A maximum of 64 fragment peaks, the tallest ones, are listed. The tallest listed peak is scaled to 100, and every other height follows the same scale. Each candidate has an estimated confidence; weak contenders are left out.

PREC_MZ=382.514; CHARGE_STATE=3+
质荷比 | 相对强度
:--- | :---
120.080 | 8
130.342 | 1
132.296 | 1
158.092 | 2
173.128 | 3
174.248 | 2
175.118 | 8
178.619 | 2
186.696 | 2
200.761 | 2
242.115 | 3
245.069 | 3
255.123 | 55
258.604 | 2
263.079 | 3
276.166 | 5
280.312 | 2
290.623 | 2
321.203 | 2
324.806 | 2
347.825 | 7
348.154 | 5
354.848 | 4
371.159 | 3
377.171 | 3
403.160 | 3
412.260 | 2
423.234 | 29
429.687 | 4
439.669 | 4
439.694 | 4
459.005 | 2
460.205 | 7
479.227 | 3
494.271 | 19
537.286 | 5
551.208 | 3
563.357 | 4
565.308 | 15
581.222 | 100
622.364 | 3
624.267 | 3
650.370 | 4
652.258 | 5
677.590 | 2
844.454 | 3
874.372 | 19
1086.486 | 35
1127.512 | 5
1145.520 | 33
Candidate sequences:
1. NLLSDAAFTR + a calcium ion in place of two protons (+37.947 Da) (site open) - highly likely, 90%
Assigned peaks:
175.118: y1
276.166: y2
423.234: y3
494.271: y4
565.308: y5
403.160: y7²⁺
581.222: b5
652.258: b6
158.092: y1-NH3
624.267: a6
1145.520: precursor
120.080: imm F

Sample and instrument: Organism: Arabidopsis thaliana. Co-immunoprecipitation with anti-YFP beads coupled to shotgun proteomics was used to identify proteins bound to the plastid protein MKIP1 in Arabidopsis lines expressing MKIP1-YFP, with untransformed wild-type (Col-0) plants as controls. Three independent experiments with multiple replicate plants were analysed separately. Soluble leaf proteins immunoprecipitated with anti-YFP µMACS beads; TCA precipitation, microwave trypsin digestion, optional Phoenix cleanup; nanoAcquity C18 90-min gradient, Q Exactive DDA top12 HCD; MaxQuant. Cleavage enzyme: trypsin. These spectra were measured on Q Exactive. Note that fragments of known charge are reported as if singly charged.